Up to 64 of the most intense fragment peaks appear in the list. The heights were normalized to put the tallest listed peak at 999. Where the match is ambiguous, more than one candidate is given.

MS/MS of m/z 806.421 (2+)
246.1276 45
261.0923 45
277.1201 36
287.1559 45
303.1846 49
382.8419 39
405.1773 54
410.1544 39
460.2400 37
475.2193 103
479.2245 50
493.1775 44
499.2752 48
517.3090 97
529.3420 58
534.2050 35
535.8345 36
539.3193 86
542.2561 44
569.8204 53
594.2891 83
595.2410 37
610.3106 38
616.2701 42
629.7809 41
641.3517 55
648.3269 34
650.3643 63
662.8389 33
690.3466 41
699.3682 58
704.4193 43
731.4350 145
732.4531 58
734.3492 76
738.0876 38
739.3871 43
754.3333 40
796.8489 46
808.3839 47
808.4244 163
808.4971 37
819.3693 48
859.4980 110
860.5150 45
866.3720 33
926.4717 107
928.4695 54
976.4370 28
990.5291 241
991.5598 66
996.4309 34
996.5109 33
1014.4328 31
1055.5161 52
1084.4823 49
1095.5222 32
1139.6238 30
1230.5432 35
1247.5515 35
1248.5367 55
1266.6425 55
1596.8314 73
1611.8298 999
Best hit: LTMEFMQK(hib)TLQR [0.90]
Mods: hydroxyisobutyrylation on K8
Calculated monoisotopic mass: 1610.8160 Da
Share of listed intensity explained: 18%
Bond coverage: 6 of 11
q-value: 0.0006
Neutral mass: 1610.827 Da
Order not shown by the fragments: L1-M3, T9-R12
Identified fragments: 475.22 [b4], 517.31 [y4], 690.35 [y10-H2O++], 731.44 [y5], 859.50 [y6], 990.53 [y7], 1095.52 [b8], 1266.64 [y9]

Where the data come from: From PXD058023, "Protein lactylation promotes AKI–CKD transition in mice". Sample: Mus musculus. Conditions of this sample: material: kidney. The digestion used trypsin. Recorded on timsTOF Pro. Multiply charged fragments may be listed at their singly charged m/z, since the data were charge-deconvoluted.